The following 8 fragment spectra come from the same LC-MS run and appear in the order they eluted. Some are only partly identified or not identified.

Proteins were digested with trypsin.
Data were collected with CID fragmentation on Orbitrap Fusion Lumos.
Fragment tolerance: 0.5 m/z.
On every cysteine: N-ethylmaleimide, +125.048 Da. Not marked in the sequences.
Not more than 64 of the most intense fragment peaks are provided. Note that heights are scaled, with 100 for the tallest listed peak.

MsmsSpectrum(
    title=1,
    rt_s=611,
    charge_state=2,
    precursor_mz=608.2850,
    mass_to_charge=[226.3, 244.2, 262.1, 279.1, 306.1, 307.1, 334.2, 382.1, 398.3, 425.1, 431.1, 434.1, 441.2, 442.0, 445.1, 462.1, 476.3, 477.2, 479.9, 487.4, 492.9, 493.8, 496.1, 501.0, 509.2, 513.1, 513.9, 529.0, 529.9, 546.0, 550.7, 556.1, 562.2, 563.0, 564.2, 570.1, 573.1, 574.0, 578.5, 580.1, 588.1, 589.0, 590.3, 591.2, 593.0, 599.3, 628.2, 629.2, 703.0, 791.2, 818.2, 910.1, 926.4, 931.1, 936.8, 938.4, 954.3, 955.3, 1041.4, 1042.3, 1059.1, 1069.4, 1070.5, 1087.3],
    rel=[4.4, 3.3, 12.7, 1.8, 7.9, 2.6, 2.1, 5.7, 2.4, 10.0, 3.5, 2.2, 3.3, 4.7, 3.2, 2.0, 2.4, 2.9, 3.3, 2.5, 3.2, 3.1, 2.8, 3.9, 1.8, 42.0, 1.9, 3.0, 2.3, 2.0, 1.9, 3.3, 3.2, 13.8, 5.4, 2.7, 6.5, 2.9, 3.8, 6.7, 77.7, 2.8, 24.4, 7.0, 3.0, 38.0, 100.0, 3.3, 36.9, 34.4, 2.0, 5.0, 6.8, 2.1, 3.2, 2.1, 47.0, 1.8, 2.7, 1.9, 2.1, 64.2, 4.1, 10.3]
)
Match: RQLDDYYN[Deamidated]K (prob. 99%)
PTMs: deamidation on N8 | Precursor mass error: -1.1 ppm | Bonds covered: 6 of 8 | Measured neutral mass: 1214.555 Da
Identified fragments:
  262.1 y(2)
  425.1 y(3)
  588.1 y(4)
  703.0 y(5)
  818.2 y(6)
  513.1 b(4)
  628.2 b(5)
  791.2 b(6)
  954.3 b(7)
  1069.4 b(8)
  570.1 y(4)-H2O
  496.1 b(4)-NH3
  599.3 p-H2O++
  513.9 b(4) isotope
  589.0 y(4) isotope
  629.2 b(5) isotope
  955.3 b(7) isotope
  1070.5 b(8) isotope

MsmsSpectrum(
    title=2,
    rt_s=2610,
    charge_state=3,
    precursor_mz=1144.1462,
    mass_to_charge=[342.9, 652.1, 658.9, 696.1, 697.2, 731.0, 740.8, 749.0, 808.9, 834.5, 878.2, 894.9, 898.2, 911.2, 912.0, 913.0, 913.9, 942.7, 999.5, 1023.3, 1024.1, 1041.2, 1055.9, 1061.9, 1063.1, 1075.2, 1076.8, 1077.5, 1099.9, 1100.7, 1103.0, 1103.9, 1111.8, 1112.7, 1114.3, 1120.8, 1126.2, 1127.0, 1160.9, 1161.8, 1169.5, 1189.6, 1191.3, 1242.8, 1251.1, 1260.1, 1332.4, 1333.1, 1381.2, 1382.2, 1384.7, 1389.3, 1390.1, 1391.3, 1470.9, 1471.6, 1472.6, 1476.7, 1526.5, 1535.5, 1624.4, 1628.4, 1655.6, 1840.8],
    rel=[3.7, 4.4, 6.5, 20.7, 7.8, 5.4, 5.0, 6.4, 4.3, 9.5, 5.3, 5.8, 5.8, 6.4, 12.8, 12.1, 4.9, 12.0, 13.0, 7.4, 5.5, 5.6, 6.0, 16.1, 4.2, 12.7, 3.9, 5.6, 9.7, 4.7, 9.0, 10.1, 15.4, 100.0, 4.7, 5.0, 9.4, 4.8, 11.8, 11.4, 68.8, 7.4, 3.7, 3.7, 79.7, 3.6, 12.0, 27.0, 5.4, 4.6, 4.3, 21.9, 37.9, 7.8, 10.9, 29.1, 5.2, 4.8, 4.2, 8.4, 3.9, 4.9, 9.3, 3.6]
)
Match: MDNQYNYYNPENSQSTYQN[Deamidated]YSQPEHTGR selected as M+1 (prob. 50%); else MDNQYNYYNPENSQSTYQNYSQ[Deamidated]PEHTGR selected as M+1 (prob. 15%); else MDNQYNYYNPEN[Deamidated]SQSTYQNYSQPEHTGR selected as M+1 (prob. 10%); else MDNQYNYYNPENSQ[Deamidated]STYQNYSQPEHTGR selected as M+1 (prob. 5%)
Measured neutral mass: 3429.417 Da (M+1 peak)
Identified fragments for the first candidate:
  696.1 y(6)
  1189.6 y(10)
  740.8 y(12)++
  942.7 y(16)++
  999.5 y(17)++
  1112.7 y(19)++
  1169.5 y(20)++
  1251.1 y(21)++
  1332.4 y(22)++
  1389.3 y(23)++
  1470.9 y(24)++
  1535.5 y(25)++
  1061.9 y(26)+++
  652.1 b(5)
  1260.1 b(20)++
  1628.4 b(27)++
  1103.9 y(19)-H2O++ or y(19)-NH3++
  1160.9 y(20)-H2O++ or y(20)-NH3++
  697.2 y(6) isotope

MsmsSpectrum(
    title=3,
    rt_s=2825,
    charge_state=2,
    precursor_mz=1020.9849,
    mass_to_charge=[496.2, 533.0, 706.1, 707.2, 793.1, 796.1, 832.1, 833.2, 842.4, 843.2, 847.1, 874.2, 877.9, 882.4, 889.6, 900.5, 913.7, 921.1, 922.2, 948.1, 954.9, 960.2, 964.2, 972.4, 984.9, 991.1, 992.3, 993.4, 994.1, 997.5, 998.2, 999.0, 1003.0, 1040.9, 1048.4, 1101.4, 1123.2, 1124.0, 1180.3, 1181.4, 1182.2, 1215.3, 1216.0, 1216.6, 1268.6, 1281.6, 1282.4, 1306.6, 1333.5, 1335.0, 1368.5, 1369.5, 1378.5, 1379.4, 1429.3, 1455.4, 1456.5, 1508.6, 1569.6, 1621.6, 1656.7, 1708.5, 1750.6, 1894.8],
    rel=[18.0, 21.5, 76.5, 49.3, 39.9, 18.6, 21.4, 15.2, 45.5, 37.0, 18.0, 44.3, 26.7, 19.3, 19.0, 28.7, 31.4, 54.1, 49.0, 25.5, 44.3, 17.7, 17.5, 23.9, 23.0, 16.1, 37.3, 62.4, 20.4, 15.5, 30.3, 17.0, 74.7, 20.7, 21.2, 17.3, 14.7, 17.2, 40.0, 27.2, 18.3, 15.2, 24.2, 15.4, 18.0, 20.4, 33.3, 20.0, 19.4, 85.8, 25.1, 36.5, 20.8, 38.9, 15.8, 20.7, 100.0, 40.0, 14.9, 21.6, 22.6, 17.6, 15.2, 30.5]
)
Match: IYQQEYSCGHPLYSVK selected as M+1 (prob. 99%)
PTMs: only the fixed ones | Bonds covered: 7 of 15 | Measured neutral mass: 2039.955 Da (M+1 peak)
Identified fragments:
  496.2 y(4)
  706.1 y(6)
  900.5 y(8)
  1215.3 y(10)
  1378.5 y(11)
  964.2 y(15)++
  533.0 b(4)
  882.4 y(14)++ or y(8)-H2O

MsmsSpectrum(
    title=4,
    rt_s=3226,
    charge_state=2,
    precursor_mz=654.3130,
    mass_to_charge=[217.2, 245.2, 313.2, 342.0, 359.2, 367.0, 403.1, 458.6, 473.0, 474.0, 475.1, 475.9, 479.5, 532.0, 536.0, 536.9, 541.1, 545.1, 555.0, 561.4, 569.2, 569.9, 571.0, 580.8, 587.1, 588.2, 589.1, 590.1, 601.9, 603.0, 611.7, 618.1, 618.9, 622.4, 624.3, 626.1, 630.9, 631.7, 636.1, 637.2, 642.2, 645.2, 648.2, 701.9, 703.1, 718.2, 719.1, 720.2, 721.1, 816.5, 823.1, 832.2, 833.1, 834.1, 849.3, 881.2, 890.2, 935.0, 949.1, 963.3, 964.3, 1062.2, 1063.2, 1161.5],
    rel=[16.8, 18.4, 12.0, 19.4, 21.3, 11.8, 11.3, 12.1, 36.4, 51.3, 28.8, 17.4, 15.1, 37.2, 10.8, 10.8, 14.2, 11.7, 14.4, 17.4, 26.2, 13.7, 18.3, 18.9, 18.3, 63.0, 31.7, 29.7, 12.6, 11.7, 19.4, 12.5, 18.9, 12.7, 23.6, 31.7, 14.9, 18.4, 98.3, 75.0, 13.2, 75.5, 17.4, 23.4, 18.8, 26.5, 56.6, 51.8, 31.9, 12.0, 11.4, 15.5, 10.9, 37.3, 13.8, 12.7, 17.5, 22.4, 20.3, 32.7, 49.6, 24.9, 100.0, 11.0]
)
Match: MIVDMNEDIAR selected as M+1 (prob. 55%); else MIVDMN[Deamidated]EDIAR (prob. 40%)
Measured neutral mass: 1306.611 Da (M+1 peak)
Identified fragments for the first candidate:
  359.2 y(3)
  474.0 y(4)
  963.3 y(8)
  532.0 y(9)++
  588.2 y(10)++
  245.2 b(2)
  342.0 y(3)-NH3
  217.2 a(2)

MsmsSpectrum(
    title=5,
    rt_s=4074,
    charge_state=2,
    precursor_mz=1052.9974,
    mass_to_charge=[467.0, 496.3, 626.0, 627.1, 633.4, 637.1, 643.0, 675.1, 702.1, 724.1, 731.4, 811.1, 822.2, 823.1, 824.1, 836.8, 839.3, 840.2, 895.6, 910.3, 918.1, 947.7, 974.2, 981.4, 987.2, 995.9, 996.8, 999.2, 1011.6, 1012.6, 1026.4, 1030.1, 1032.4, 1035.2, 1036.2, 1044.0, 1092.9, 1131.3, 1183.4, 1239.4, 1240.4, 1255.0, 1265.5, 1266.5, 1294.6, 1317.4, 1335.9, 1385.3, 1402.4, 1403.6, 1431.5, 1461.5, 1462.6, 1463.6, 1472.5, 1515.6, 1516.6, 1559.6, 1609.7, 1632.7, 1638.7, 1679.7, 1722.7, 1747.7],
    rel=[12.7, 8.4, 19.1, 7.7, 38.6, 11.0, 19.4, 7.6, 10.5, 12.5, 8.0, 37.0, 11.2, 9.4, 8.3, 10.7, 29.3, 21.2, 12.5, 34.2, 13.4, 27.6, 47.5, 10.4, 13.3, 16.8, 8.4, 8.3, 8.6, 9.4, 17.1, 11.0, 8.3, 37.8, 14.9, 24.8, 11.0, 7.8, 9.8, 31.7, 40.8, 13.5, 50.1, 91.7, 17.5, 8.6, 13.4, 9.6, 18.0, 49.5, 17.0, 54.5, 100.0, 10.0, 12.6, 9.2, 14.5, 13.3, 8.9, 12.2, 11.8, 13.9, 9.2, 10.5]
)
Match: LPSQYIYGFGETDHSSFR selected as M+1 (prob. 98%)
PTMs: none | Bonds covered: 7 of 17 | Protein: Sucrase-isomaltase, intestinal (Mgam2-ps, A0A571BDS5) | Measured neutral mass: 2103.980 Da (M+1 peak)
Identified fragments:
  496.3 y(4)
  633.4 y(5)
  1035.2 y(9)
  1239.4 y(11)
  1402.4 y(12)
  1515.6 y(13)
  995.9 y(17)++
  702.1 b(6)
  731.4 y(6)-NH3
  1036.2 y(9) isotope

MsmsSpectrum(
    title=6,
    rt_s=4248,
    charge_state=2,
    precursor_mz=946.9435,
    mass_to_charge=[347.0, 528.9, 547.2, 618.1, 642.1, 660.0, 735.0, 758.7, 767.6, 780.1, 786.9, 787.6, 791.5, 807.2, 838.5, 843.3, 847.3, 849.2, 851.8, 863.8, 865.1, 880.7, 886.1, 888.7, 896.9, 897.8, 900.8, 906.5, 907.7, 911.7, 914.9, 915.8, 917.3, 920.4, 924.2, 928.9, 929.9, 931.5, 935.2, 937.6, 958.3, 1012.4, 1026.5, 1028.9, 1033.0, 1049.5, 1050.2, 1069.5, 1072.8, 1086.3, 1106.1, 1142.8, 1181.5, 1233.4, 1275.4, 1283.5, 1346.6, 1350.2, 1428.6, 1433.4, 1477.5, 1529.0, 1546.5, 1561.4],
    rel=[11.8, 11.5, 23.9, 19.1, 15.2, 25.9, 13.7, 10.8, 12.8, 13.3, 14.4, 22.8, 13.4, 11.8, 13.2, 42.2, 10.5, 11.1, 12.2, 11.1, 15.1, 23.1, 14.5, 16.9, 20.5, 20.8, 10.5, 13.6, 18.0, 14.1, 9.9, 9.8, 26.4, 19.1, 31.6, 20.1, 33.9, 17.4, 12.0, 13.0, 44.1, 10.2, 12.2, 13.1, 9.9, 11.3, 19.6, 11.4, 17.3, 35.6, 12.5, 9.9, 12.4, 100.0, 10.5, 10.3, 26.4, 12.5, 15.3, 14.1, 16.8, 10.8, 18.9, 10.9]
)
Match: SEAQMIFQDPQASLN[Deamidated]GR (prob. 95%)
PTMs: deamidation on N15 | Precursor mass error: -0.5 ppm | Bonds covered: 8 of 16 | Measured neutral mass: 1891.872 Da
Identified fragments:
  347.0 y(3)
  618.1 y(6)
  843.3 y(8)
  958.3 y(9)
  1086.3 y(10)
  1233.4 y(11)
  1477.5 y(13)
  660.0 b(6)
  807.2 b(7)
  935.2 b(8)
  1050.2 b(9)
  1275.4 b(11)
  1433.4 b(13)
  1546.5 b(14)
  642.1 b(6)-H2O
  917.3 b(8)-H2O
  547.2 y(5) or b(5)
  1346.6 y(12) or b(12)
  937.6 p-H2O++

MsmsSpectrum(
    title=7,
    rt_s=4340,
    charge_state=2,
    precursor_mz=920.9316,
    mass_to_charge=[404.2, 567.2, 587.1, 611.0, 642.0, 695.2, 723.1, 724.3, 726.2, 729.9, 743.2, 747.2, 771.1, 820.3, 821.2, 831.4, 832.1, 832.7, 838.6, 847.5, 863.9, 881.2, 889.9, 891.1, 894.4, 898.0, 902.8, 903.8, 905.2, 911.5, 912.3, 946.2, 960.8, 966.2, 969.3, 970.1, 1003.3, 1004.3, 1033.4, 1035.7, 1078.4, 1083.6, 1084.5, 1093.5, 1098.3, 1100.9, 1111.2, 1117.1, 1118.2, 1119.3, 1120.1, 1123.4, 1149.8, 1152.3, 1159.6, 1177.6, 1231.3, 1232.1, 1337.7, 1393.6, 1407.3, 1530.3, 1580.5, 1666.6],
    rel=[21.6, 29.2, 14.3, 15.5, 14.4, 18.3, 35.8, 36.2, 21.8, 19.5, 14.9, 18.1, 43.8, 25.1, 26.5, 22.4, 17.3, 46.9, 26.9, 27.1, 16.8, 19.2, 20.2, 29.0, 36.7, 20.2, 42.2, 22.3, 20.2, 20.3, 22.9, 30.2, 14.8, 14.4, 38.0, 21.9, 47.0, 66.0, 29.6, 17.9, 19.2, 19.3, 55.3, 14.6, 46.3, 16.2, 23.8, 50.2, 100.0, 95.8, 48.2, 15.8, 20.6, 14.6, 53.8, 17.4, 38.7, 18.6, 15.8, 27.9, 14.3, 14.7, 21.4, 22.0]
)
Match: FLADYINGDTYYQTR selected as M+1 (prob. 70%); else FLADYIN[Deamidated]GDTYYQTR (prob. 25%)
Measured neutral mass: 1839.849 Da (M+1 peak)
Identified fragments for the first candidate:
  404.2 y(3)
  567.2 y(4)
  831.4 y(6)
  946.2 y(7)
  1003.3 y(8)
  1117.1 y(9)
  1393.6 y(11)
  723.1 b(6)
  894.4 b(8)
  820.3 b(7)-NH3
  695.2 a(6)
  911.5 p-H2O++

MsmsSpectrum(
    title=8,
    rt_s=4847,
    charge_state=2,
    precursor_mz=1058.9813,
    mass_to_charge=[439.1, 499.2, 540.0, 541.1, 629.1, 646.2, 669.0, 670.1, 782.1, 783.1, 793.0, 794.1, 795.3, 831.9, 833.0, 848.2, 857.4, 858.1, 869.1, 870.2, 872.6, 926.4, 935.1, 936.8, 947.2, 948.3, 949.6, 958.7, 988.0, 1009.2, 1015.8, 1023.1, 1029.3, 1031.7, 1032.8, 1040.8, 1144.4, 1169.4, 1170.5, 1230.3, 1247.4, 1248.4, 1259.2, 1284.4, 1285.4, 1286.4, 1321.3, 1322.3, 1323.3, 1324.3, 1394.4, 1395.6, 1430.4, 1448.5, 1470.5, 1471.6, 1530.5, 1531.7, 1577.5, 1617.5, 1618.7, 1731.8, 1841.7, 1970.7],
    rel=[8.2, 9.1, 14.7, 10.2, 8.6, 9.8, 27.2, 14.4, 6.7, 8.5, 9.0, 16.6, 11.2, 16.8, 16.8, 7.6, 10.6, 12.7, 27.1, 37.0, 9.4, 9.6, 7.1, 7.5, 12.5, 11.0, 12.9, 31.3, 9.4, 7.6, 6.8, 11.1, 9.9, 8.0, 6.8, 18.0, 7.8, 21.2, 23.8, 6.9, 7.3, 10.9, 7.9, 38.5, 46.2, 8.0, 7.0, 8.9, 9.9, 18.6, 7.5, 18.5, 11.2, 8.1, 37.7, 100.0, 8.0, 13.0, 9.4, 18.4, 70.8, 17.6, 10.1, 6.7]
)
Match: AEGQLFWDDGQ[Deamidated]SIETYEK (prob. 75%); else AEGQLFWDDGQSIETYEK selected as M+1 (prob. 10%)
Protein: Sucrase-isomaltase, intestinal (Mgam2-ps, A0A571BDS5) | Measured neutral mass: 2115.948 Da
Identified fragments for the first candidate:
  439.1 y(3)
  540.0 y(4)
  669.0 y(5)
  782.1 y(6)
  869.1 y(7)
  1170.5 y(10)
  1285.4 y(11)
  1471.6 y(12)
  1618.7 y(13)
  1731.8 y(14)
  958.7 y(16)++
  499.2 b(5)
  646.2 b(6)
  947.2 b(8)
  1248.4 b(11)
  1448.5 b(13)
  1577.5 b(14)
  1841.7 b(16)
  1970.7 b(17)
  857.4 y(14)-H2O++
  629.1 b(6)-NH3
  1230.3 b(11)-H2O
  1430.4 b(13)-H2O
  670.1 y(5) isotope
  1286.4 y(11) isotope